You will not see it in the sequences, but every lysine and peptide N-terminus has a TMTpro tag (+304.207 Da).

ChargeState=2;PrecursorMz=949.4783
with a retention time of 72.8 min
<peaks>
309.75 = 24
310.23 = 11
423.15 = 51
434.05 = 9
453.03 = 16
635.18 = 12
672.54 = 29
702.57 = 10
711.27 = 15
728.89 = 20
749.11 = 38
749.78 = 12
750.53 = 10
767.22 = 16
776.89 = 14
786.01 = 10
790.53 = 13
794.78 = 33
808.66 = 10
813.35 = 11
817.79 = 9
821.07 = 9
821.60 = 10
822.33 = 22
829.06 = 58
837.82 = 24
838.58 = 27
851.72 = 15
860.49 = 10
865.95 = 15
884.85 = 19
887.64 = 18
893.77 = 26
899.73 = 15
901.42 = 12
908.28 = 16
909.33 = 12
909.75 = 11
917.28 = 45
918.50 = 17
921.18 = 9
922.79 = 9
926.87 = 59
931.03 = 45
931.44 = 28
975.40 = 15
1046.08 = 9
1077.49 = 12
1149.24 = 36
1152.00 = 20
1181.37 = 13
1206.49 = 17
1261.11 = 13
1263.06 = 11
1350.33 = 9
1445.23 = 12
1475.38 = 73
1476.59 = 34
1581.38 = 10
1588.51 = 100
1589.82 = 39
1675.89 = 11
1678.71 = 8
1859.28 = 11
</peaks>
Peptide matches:
1) TQTNPETGQTIISGM(+15.99), probability 98%
Modifications: oxidation on M15
Share of listed intensity explained: 32%
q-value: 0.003
Measured neutral mass: 1896.942 Da
Peptide ends: one end was not made by the enzyme
Peak labels:
<peaks>
309.75 = 24 <y3>
310.23 = 11 <none>
423.15 = 51 <y4>
434.05 = 9 <none>
453.03 = 16 <none>
635.18 = 12 <b3>
672.54 = 29 <none>
702.57 = 10 <none>
711.27 = 15 <none>
728.89 = 20 <none>
749.11 = 38 <b4>
749.78 = 12 <none>
750.53 = 10 <none>
767.22 = 16 <none>
776.89 = 14 <none>
786.01 = 10 <none>
790.53 = 13 <none>
794.78 = 33 <none>
808.66 = 10 <none>
813.35 = 11 <none>
817.79 = 9 <none>
821.07 = 9 <none>
821.60 = 10 <none>
822.33 = 22 <y8>
829.06 = 58 <b5-NH3>
837.82 = 24 <none>
838.58 = 27 <none>
851.72 = 15 <none>
860.49 = 10 <none>
865.95 = 15 <none>
884.85 = 19 <none>
887.64 = 18 <none>
893.77 = 26 <none>
899.73 = 15 <none>
901.42 = 12 <none>
908.28 = 16 <none>
909.33 = 12 <none>
909.75 = 11 <none>
917.28 = 45 <none>
918.50 = 17 <none>
921.18 = 9 <none>
922.79 = 9 <none>
926.87 = 59 <none>
931.03 = 45 <none>
931.44 = 28 <none>
975.40 = 15 <b6>
1046.08 = 9 <none>
1077.49 = 12 <none>
1149.24 = 36 <y11>
1152.00 = 20 <none>
1181.37 = 13 <none>
1206.49 = 17 <none>
1261.11 = 13 <none>
1263.06 = 11 <none>
1350.33 = 9 <none>
1445.23 = 12 <none>
1475.38 = 73 <b11>
1476.59 = 34 <none>
1581.38 = 10 <none>
1588.51 = 100 <b12>
1589.82 = 39 <none>
1675.89 = 11 <none>
1678.71 = 8 <none>
1859.28 = 11 <none>
</peaks>

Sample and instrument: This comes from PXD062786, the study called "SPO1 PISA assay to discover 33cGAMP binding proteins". The sample is from Bacillus phage SPO1. The sample: material: phage-infected cell lysate; extract: soluble protein after heat treatment (PISA); multiplexed conditions: buffer control, 3′3′-cGAMP 200 µM, 3′3′-cGG 200 µM; heat gradient 48–58 °C. Protein cleavage by trypsin. The peptide ions were fragmented by CID; the mass spectrometer was Orbitrap Eclipse. Fragment tolerance: 0.5 m/z.